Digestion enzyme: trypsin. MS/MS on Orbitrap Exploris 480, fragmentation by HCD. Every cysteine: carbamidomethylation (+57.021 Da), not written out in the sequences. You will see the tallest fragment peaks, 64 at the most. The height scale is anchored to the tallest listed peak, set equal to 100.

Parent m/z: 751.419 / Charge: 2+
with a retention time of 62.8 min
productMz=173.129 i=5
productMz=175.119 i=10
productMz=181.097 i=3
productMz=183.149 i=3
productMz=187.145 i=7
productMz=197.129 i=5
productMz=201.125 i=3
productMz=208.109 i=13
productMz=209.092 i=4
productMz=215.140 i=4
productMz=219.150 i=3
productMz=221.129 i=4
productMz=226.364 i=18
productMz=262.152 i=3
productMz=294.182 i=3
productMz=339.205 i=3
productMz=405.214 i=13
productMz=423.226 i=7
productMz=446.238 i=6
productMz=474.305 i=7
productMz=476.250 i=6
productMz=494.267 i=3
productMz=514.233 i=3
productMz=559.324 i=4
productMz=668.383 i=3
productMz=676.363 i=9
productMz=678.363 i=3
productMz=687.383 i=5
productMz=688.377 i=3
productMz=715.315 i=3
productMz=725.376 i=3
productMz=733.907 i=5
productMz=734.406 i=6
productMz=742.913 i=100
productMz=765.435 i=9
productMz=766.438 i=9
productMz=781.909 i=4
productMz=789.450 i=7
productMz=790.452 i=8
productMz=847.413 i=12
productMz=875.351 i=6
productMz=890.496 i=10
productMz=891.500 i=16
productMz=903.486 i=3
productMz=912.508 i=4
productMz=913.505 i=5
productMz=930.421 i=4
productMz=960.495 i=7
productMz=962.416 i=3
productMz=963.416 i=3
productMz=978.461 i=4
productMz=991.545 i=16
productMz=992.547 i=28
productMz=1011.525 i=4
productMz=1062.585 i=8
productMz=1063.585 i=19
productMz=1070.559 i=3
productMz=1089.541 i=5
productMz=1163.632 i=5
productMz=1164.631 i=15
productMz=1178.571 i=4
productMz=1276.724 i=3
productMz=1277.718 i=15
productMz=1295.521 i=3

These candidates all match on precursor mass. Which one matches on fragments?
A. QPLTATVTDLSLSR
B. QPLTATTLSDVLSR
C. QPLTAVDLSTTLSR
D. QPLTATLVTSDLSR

QPLTATTLSDVLSR, candidate B. Matched b and y ions: 9 for A, 13 for B, 9 for C and 9 for D.

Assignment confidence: 0.90
Explained peaks: 173.129 LS-CO internal, 175.119 y1, 187.145 LT-CO internal, 197.129 LT-H2O internal, 201.125 LS internal, 208.109 b2-H2O, 209.092 b2-NH3, 215.140 LT internal, 262.152 y2, 339.205 b3, 423.226 b4-NH3, 474.305 y4, 494.267 b5-NH3, 676.363 y6, 687.383 y13++, 742.913 precursor-NH3++, 789.450 y7, 890.496 y8, 913.505 b9, 991.545 y9, 1062.585 y10, 1163.632 y11, 1276.724 y12